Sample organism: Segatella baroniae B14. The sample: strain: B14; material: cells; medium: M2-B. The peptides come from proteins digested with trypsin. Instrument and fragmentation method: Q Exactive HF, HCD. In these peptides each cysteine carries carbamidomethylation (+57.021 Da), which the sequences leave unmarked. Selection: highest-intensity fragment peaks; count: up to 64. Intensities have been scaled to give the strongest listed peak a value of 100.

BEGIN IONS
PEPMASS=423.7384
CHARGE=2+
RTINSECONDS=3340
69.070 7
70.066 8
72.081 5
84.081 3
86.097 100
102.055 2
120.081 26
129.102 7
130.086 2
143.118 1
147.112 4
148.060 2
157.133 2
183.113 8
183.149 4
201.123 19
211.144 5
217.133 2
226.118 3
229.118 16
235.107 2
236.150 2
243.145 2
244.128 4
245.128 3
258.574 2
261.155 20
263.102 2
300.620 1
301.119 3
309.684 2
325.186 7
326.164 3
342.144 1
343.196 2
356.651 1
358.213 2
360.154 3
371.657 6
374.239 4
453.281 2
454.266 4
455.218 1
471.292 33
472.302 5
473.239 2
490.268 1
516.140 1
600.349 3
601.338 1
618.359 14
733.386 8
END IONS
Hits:
1) IDFPLNK: 99%
Modified residues: none
Molecular formula: C40H63N9O11
Calculated mass: 845.4647 Da
Precursor error: -2.9 ppm
Explained intensity: 84%
Cleavages seen: 6 of 6
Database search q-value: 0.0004
Protein match: Gylcosyl hydrolase 115 C-terminal domain-containing protein (PBR_1604, D8DVJ8)
Protein positions: 91-97
Species: Segatella baroniae
Order not fixed by the main ion series: none
Assignments: 147.112 y1; 261.155 y2; 374.239 y3; 471.292 y4; 236.150 y4^2; 618.359 y5; 309.684 y5^2; 733.386 y6; 229.118 b2; 473.239 b4; 129.102 y1-H2O; 130.086 y1-NH3; 243.145 y2-H2O; 244.128 y2-NH3; 453.281 y4-H2O; 454.266 y4-NH3; 601.338 y5-NH3; 201.123 a2; 183.149 PL-CO internal; 211.144 PL internal; 217.133 FP-CO internal; 235.107 DF-CO internal; 245.128 FP internal; 263.102 DF internal; 325.186 PLN internal; 358.213 FPL internal; 360.154 DFP internal; 70.066 imm(P); 84.081 imm(K-NH3); 86.097 imm(L/I); 120.081 imm(F)